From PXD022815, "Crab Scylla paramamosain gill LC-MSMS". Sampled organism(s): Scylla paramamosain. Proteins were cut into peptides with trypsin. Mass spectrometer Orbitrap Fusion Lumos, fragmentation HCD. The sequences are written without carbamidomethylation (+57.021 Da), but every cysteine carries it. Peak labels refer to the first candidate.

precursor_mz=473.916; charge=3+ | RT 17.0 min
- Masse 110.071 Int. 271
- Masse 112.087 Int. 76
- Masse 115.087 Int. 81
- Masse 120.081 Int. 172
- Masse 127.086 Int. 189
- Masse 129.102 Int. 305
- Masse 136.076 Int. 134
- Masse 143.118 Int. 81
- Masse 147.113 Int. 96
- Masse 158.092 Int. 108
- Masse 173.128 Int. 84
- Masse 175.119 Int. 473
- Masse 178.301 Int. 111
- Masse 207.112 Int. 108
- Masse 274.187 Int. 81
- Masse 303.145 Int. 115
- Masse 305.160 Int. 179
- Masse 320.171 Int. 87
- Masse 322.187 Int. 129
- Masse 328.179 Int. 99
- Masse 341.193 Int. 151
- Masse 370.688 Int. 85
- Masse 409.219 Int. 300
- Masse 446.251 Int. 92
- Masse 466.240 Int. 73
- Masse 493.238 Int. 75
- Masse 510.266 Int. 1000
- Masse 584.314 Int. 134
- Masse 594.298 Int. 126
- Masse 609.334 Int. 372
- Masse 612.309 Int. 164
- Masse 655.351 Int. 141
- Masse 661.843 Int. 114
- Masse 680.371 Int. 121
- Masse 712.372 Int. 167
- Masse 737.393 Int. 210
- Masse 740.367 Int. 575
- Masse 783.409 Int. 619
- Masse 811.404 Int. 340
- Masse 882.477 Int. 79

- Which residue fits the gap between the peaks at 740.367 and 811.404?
  Taking the difference yields 71.037, in agreement with alanine (A), residue mass 71.037.

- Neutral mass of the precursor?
  Computed: 1418.726 Da. Method: (m/z − 1.00728) × 3.

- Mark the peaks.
  y1 (175.119); y2 (322.187); y3 (409.219); y4 (510.266); y5 (609.334); y6 (680.371); y7 (737.393); y13++ (661.843); b3 (341.193); b6 (612.309); b8 (740.367); b8++ (370.688); b9 (811.404); y1-NH3 (158.092); y2-NH3 (305.160); y4-NH3 (493.238); b6-H2O (594.298); a6 (584.314); a8 (712.372); a9 (783.409); immonium R-NH3 (112.087); immonium F (120.081)

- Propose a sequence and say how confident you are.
  PSRPSSAGAVTSFR
Probability correct: 99%
Other candidates: none

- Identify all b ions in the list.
  b3, b6, b8 and b9.